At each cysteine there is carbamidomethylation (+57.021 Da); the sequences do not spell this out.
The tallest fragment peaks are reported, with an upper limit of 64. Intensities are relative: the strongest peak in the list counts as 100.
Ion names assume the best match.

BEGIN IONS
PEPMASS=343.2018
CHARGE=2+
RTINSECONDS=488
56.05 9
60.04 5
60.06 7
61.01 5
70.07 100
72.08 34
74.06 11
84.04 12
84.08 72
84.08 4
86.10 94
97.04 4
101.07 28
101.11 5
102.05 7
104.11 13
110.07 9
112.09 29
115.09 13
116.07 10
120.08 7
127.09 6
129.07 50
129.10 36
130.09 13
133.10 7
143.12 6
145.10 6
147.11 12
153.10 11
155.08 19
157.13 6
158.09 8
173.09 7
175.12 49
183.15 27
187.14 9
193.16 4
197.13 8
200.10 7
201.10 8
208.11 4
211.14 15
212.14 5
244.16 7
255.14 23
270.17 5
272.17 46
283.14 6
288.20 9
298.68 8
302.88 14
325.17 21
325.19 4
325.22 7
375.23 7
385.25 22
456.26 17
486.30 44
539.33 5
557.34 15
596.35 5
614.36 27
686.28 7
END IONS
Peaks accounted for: y1 +R (175.12); y2 +P (272.17); y3 +I (385.25); y4 +T (486.30); y5 +A (557.34); y6 +G (614.36); b2 +AG (129.07); b3 +A (200.10); y1-NH3 (158.09); y2-NH3 (255.14); y5-H2O (539.33); y5-H2O²⁺ (270.17); y6-H2O (596.35); y6-H2O²⁺ (298.68); b4-H2O (283.14); a2 (101.07); internal AT-CO (145.10); internal AT-H2O (155.08); internal AT (173.09); internal IP-CO (183.15); internal IP (211.14); Imm-P (70.07); Imm-T (74.06); Imm-L/I (86.10); Imm-R-NH3 (112.09)
Peptide call: AGATIPR
Certainty: 0.99
Next best: n/a
Modified residues: none | Calculated mass: 684.3919 Da | Intensity explained: 60% | Backbone bonds with an ion: 6 of 6 | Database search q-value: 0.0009 | Protein match: Papilin (Papln, Q9EPX2) | Measured neutral mass: 684.389 Da | Residues the ladder does not order: none

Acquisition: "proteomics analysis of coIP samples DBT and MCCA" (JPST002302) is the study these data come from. The material is from Mus musculus. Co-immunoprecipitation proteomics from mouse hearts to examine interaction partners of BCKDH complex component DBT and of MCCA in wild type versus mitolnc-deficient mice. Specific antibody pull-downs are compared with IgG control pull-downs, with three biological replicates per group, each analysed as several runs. Recorded for this sample: treatment: anti-DBT antibody pull-down. Peptides were generated by digestion with trypsin. The measurements used Q Exactive as the mass spectrometer and HCD for fragmentation.